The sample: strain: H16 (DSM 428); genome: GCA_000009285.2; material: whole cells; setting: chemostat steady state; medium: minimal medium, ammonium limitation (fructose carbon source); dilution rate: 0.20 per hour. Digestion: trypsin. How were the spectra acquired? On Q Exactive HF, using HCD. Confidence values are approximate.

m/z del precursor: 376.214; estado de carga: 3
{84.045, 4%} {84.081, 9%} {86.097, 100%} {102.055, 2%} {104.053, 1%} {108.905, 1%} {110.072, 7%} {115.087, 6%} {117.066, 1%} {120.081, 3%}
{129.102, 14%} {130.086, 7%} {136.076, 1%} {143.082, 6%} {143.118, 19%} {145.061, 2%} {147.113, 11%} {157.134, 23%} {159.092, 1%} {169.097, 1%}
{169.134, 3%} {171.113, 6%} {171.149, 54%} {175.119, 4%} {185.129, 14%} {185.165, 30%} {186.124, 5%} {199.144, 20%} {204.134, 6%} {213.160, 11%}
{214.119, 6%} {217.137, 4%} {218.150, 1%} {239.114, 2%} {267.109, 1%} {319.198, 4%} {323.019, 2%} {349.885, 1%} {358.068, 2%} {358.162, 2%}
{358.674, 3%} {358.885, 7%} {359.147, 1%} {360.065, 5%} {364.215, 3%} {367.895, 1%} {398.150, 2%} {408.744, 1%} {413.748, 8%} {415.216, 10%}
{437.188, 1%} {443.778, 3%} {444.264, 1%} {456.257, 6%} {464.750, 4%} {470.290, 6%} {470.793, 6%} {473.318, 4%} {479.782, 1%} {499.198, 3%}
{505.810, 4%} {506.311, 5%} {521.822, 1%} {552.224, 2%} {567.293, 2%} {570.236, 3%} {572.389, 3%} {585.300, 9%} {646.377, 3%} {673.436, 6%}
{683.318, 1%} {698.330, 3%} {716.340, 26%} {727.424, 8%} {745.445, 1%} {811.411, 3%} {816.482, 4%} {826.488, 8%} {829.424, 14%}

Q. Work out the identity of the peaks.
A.
m/z 147.113: y1 +K
m/z 218.150: y2 +A
m/z 319.198: y3 +T
m/z 456.257: y4 +H
m/z 585.300: y5 +E
m/z 716.340: y6 +M
m/z 358.674: y6^2+
m/z 829.424: y7 +L
m/z 415.216: y7^2+
m/z 464.750: y8^2+ +V
m/z 199.144: b2 +VV
m/z 129.102: y1-H2O
m/z 130.086: y1-NH3
m/z 567.293: y5-H2O
m/z 698.330: y6-H2O
m/z 811.411: y7-H2O
m/z 171.149: a2
m/z 185.165: int(VL-CO)
m/z 213.160: int(VL)
m/z 239.114: int(HT)
m/z 267.109: int(EH)
m/z 398.150: int(MEH)
m/z 499.198: int(MEHT)
m/z 84.045: E-H2O immonium
m/z 84.081: K-NH3 immonium
m/z 86.097: L/I immonium
m/z 102.055: E immonium
m/z 104.053: M immonium
m/z 110.072: H immonium

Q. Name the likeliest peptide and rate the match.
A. VVVLMEHTAK
How sure: very strong

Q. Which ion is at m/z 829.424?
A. The identity of the m/z 829.424 peak is y7: the last 7 residues (LMEHTAK), charge 1+.

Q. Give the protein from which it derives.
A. CoA transferase subunit B (H16_A1332, Q0KBZ9), residues 139 to 148.

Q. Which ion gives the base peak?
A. The ion L/I immonium accounts for m/z 86.097: the immonium ion of leucine or isoleucine.

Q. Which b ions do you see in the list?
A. b2.